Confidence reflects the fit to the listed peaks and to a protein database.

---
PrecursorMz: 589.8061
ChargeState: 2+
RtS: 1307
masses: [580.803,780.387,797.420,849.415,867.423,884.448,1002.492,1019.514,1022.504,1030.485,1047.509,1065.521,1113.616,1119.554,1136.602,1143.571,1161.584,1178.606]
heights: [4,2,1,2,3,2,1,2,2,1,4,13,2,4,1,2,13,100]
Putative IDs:
* RPRYSHSYL, 0.90
Elemental formula: C53H79N17O14
Calculated monoisotopic mass: 1177.5992 Da
Error: -1.4 ppm
Backbone bonds with an ion: 4 of 8
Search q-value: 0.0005
From protein: Unconventional myosin-XVIIIa (MYO18A, Q92614)
Organism: Homo sapiens
Observed mass: 1177.598 Da
Peak identities: 1022.504 -> y8, 797.420 -> b6, 884.448 -> b7, 1047.509 -> b8, 780.387 -> b6-NH3, 867.423 -> b7-NH3, 1030.485 -> b8-NH3, 1019.514 -> a8, 580.803 -> parent-H2O^2+, 1178.606 -> parent

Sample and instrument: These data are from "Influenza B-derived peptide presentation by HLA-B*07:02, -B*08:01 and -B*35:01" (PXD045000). The sample was obtained from Homo sapiens. The sample: strain: C1R.B*07:02; material: B-lymphoblastoid cells; genotype: transfected with HLA-B*07:02; treatment: uninfected; extract: HLA class I peptides immunopurified with W6/32 antibody; fraction: pool 3. The workflow contained no protease digestion step. The peptides were measured on Q Exactive.